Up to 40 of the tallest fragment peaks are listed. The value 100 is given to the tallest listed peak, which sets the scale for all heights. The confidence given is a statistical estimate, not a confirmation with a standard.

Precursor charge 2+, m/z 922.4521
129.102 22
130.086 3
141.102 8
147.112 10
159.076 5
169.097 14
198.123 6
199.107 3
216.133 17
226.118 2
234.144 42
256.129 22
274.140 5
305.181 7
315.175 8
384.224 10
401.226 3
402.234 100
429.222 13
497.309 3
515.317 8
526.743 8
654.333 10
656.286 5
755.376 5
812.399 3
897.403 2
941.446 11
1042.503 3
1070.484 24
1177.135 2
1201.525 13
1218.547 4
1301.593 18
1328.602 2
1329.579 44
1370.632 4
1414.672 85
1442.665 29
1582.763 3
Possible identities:
- TGRNPQTGEEMQIPASK | secure, 99%
Mods: none; Elemental formula: C75H126N24O28S; Precursor error: +0.1 ppm; Intensity explained: 95%; Bond coverage: 14 of 16; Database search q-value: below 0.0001; From protein: DNA-binding protein (C3744_15255, A0A109GF46); Location: 59-75; Observed mass: 1842.890 Da; Order taken from the database: T1-G2, P5-Q6
What each peak is:
ion	m/z
y1	147.112
y2	234.144
y3	305.181
y4	402.234
y5	515.317
b2	159.076
b3	315.175
b4	429.222
b6	654.333
b7	755.376
b8	812.399
b9	941.446
b10	1070.484
b11	1201.525
b12	1329.579
b13	1442.665
y1-H2O	129.102
y1-NH3	130.086
y2-H2O	216.133
y4-H2O	384.224
y5-H2O	497.309
y12-NH3	1301.593
b10-H2O++	526.743
b12-H2O++	656.286
a4	401.226
a13	1414.672
PA-CO internal	141.102
PA internal	169.097
PQ-CO internal	198.123
PQ internal	226.118
PAS internal	256.129

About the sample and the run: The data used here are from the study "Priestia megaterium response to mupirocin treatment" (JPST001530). In terms of species, the sample is from Priestia megaterium NBRC 15308 = ATCC 14581. Proteomic analysis of Priestia megaterium cells on a Q Exactive mass spectrometer. Conditions of this sample: strain: NBRC 15308 (ATCC 14581). The digest was prepared with trypsin. The measurements were made on Q Exactive.